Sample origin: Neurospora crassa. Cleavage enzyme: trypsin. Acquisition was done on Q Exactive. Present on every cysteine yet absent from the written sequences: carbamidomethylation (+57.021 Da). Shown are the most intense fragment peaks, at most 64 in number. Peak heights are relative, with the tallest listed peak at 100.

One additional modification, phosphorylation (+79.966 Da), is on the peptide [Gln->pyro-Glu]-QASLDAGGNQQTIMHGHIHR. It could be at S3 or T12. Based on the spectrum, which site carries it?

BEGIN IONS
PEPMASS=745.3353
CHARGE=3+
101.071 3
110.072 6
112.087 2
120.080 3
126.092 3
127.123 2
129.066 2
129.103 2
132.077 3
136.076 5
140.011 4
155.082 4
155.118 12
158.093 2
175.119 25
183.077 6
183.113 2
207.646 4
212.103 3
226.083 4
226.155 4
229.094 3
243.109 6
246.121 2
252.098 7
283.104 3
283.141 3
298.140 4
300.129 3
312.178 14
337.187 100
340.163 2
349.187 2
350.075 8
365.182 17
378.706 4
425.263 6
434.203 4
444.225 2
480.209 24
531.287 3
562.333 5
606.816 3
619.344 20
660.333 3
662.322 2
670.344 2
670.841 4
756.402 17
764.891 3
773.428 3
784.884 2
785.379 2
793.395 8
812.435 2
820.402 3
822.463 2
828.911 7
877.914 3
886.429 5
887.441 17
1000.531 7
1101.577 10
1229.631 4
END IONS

Evidence: b3 at 350.075, y14++ at 793.395 and y9 at 1101.577. Fits S3. Does not fit T12. site: S3 | peptide: [Gln->pyro-Glu]-QAS[Phospho]LDAGGNQQTIMHGHIHR.

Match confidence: very high, 99%
What each peak is:
ion	m/z
y1	175.119
y2	312.178
y3	425.263
y5	619.344
y6	756.402
y6++	378.706
y7	887.441
y7++	444.225
y8	1000.531
y9	1101.577
y10	1229.631
y13++	764.891
y14++	793.395
y15++	828.911
y16++	886.429
b2	183.077
b3	350.075
y1-NH3	158.093
y10-NH3++	606.816
y11-H2O++	670.344
y11-NH3++	670.841
y14-NH3++	784.884
y15-NH3++	820.402
y16-NH3++	877.914
b3-H3PO4	252.098
b4-H3PO4	365.182
b5-H3PO4	480.209
a2	155.082
int. AG	129.066
int. GGN	229.094
int. NQ	243.109
int. GNQ	300.129
imm Q	101.071
imm H	110.072
imm R-NH3	112.087
y14-NH3++ M+1	785.379